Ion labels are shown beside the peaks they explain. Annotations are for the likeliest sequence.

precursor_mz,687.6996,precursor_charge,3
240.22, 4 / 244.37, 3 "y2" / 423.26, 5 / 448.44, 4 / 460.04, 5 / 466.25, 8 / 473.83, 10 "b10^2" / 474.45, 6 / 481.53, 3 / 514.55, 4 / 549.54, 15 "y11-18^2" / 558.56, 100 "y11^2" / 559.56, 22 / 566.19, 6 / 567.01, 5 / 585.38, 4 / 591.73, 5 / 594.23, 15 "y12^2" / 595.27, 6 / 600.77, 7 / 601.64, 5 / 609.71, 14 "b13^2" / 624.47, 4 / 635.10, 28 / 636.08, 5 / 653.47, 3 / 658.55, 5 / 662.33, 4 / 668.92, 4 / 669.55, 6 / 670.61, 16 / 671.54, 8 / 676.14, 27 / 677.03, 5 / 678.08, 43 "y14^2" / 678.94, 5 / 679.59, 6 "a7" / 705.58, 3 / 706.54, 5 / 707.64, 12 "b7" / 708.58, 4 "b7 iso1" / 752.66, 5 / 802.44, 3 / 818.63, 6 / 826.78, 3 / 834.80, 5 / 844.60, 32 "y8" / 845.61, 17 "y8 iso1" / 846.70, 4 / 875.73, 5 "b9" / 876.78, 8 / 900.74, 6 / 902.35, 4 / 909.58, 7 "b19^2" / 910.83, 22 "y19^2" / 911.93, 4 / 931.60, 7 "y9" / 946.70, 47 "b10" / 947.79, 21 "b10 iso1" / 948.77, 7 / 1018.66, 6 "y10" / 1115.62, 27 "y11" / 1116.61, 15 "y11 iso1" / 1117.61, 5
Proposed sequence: LKPAPTVPAAPSSPDATSEPK
Reliability: firm, 99%
Modified residues: none
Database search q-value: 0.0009

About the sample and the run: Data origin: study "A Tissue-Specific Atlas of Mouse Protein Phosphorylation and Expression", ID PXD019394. In terms of species, the sample is from Mus musculus. The digesting enzyme was trypsin. Acquired on LTQ Orbitrap with CID. Low-resolution MS/MS; allow 0.5 m/z on fragment masses.